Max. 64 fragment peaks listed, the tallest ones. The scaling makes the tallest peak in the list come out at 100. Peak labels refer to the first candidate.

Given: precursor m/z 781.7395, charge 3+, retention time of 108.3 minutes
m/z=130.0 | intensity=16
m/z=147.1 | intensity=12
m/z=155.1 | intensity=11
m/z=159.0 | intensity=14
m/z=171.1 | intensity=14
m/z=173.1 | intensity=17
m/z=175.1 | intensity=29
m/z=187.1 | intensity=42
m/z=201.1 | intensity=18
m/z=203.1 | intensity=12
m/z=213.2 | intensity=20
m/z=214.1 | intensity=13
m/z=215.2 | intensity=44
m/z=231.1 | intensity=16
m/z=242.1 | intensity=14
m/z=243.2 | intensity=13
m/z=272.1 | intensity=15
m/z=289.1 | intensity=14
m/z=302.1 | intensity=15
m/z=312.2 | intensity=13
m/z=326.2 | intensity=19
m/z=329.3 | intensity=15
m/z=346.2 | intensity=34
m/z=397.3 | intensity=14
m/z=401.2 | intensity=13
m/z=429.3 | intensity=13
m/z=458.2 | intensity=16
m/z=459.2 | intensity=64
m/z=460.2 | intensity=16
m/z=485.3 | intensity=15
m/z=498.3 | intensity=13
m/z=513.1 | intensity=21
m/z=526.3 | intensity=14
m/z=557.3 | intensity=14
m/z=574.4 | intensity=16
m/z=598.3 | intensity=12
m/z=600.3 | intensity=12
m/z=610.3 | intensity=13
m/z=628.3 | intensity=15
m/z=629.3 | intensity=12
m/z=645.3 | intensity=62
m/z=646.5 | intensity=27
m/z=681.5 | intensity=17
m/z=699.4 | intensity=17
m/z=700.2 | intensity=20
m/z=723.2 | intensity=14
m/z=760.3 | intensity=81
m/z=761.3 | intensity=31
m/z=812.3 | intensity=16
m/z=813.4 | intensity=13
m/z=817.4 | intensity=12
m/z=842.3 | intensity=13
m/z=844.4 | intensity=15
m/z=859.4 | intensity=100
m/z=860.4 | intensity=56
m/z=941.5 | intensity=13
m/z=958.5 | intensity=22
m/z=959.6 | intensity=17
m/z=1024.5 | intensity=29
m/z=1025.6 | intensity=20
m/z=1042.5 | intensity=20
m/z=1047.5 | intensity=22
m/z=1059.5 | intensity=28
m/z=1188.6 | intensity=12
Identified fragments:
175.1 → y1 +R
289.1 → y2 +N
346.2 → y3 +G
459.2 → y4 +I
574.4 → y5 +D
645.3 → y6 +A
760.3 → y7 +D
859.4 → y8 +V
958.5 → y9 +V
1059.5 → y10 +T
1188.6 → y11 +E
215.2 → b2 +LT
458.2 → b4 +DQ
699.4 → b7 +GLA
941.5 → b9 +LE
312.2 → b3-H2O
498.3 → b5-NH3
610.3 → b6-H2O
1024.5 → b10-H2O
187.1 → a2
302.1 → a3
600.3 → a6
628.3 → b6 or y6-NH3
1042.5 → b10 or y10-NH3
460.2 → y4 isotope
646.5 → y6 isotope
761.3 → y7 isotope
860.4 → y8 isotope
959.6 → y9 isotope
1025.6 → b10-H2O isotope
Proposed peptides:
1. LTDQGLALETIETVVDADIGNR (confidence 99%)
PTMs: none | Monoisotopic mass: 2342.1965 Da | Precursor mass error: +0.1 ppm | Bonds covered: 15 of 21 | Taxon: Mycolicibacterium smegmatis | Neutral mass: 2342.197 Da | Order not shown by the fragments: L1-T2, D3-Q4, G5-A7, L8-E9, T10-I11

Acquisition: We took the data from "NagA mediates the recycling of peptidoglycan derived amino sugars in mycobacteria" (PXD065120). The material is from Mycolicibacterium smegmatis. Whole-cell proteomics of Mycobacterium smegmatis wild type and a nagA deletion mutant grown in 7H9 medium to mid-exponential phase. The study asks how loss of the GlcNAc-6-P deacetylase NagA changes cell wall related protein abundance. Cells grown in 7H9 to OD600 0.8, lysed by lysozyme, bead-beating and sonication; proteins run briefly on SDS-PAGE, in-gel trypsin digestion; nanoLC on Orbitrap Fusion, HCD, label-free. Conditions of this sample: material: whole cells; medium: Middlebrook 7H9; time: mid-exponential phase (OD600 0.8); genotype: nagA deletion mutant. The enzyme used for digestion was trypsin. Recorded on Orbitrap Fusion. Low-resolution MS/MS; allow 0.5 m/z on fragment masses.